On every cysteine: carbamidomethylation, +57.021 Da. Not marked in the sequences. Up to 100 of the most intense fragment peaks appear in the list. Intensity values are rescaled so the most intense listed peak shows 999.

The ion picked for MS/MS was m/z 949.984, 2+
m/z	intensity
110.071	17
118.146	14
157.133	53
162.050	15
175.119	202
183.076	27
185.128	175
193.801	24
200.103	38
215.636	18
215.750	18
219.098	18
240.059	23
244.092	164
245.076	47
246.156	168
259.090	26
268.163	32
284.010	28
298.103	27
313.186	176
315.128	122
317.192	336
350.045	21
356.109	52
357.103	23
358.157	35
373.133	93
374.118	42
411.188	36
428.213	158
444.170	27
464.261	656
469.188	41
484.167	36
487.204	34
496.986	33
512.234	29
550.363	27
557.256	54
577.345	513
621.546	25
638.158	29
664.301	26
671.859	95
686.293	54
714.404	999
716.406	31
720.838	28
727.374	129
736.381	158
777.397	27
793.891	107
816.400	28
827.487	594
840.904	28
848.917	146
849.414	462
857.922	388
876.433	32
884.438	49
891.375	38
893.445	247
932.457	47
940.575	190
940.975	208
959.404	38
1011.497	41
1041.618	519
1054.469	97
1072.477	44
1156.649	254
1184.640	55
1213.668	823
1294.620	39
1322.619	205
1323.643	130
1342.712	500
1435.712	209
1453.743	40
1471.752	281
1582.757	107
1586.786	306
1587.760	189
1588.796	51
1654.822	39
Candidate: LAQDEEGDTLLHLFAAR
Reliability: 0.99
Other contenders: none found
Matched intensity: 87% | Backbone bonds with an ion: 16 of 16 | Protein's organism: Homo sapiens | Neutral mass: 1897.953 Da | Order not fixed by the main ion series: none
Annotation: {"y6": 714.404, "y11": 1213.668, "y4": 464.261, "y7": 827.487, "y9": 1041.618, "y5": 577.345, "y12": 1342.712, "y15-17^2": 849.414, "y15^2": 857.922, "y3": 317.192, "y14": 1586.786, "y13": 1471.752, "y10": 1156.649, "y16^2": 893.445, "b13": 1435.712, "prec-18^2": 940.975, "b12": 1322.619, "y1": 175.119, "y8": 940.575, "b3": 313.186, "b2": 185.128, "y2": 246.156, "internal-QD": 244.092, "b4": 428.213, "y13^2": 736.381, "y15-18^2": 848.917, "y13-18^2": 727.374, "internal-AQD": 315.128, "y14^2": 793.891, "b10-18": 1054.469, "y12^2": 671.859, "internal-QDE": 373.133, "b6": 686.293, "b5": 557.256, "a2": 157.133, "internal-DEE-18": 356.109, "y16-18^2": 884.438, "internal-DE": 245.076, "b10": 1072.477, "internal-DEE": 374.118, "y13-18": 1453.743, "a12": 1294.620, "internal-AQ": 200.103, "b4-17": 411.188, "internal-AQDE": 444.170, "internal-EE": 259.090, "imm(H)": 110.071}

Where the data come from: The biological source of the sample is Homo sapiens. Fragmentation used: HCD.